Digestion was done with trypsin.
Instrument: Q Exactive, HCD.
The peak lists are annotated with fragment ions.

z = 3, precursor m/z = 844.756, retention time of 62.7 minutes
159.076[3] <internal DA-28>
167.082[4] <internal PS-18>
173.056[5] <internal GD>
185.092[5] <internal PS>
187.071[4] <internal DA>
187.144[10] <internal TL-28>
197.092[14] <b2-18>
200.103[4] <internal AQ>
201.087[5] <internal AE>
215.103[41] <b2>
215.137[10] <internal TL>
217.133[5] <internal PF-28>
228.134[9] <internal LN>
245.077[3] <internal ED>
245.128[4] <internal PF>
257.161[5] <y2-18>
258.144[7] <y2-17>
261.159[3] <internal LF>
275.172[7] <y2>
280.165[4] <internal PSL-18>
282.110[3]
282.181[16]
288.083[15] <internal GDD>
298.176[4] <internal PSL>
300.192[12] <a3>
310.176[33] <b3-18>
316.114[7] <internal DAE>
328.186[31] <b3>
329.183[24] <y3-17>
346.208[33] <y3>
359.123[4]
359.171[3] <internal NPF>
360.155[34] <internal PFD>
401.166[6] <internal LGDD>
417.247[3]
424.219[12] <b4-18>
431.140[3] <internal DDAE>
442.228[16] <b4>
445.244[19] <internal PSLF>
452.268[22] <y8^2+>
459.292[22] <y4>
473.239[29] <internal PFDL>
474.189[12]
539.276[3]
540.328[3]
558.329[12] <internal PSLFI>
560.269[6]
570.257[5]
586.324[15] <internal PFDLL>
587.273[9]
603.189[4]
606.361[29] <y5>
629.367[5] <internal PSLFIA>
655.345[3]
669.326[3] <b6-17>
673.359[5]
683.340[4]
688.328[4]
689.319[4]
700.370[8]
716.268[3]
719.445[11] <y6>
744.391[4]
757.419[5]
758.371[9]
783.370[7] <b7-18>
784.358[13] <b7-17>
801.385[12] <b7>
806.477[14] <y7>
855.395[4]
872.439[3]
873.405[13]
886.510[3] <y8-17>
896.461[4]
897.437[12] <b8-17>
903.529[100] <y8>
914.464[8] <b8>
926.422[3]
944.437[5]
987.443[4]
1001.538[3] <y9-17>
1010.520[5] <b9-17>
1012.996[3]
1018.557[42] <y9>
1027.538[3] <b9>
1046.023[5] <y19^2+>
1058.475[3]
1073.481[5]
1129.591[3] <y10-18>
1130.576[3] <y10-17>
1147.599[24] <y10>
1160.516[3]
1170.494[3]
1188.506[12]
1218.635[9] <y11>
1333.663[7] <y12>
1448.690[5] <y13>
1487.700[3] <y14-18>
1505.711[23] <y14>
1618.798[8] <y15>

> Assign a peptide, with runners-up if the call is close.
[Acetyl]-ATLNPFDLLGDDAEDPSLFIAQK
Assignment confidence: 99%

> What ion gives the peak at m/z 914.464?
m/z 914.464 corresponds to b8, i.e. the first 8 residues (ATLNPFDL), charge 1+.

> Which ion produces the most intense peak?
m/z 903.529 is assigned as y8, that is, the last 8 residues (PSLFIAQK), charge 1+.

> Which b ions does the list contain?
b2, b3, b4, b7, b8 and b9.

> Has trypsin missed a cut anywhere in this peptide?
There are none.